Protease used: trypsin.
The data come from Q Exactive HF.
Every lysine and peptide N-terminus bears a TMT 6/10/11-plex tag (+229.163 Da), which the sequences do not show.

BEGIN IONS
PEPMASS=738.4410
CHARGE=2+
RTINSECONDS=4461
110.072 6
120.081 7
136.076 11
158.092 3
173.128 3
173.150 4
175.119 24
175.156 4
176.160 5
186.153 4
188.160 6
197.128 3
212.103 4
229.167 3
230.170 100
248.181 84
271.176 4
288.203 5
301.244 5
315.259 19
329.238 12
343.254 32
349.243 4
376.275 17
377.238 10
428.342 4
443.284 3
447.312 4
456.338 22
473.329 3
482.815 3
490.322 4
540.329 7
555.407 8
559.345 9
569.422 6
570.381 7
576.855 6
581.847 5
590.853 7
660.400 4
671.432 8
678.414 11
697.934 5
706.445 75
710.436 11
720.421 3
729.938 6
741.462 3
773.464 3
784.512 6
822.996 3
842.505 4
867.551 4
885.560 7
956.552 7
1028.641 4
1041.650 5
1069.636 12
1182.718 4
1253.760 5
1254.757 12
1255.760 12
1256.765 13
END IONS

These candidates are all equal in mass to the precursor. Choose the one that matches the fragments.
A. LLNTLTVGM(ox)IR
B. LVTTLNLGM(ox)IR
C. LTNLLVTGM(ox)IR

Pick A, LLNTLTVGM(ox)IR.

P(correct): 99%
Ion assignments:
y1-NH3 158.092
y1 175.119
tag ion 230.170
y2-NH3 271.176
y2 288.203
a1 315.259
b1 343.254
a2 428.342
b2 456.338
b3 570.381
b4 671.432
precursor-CH4SO(2+) 706.445
precursor-NH3(2+) 729.938
y7-CH4SO 741.462
b5 784.512
y8-CH4SO 842.505
b6-H2O 867.551
b6 885.560
y9-CH4SO 956.552
b8 1041.650
y10-CH4SO 1069.636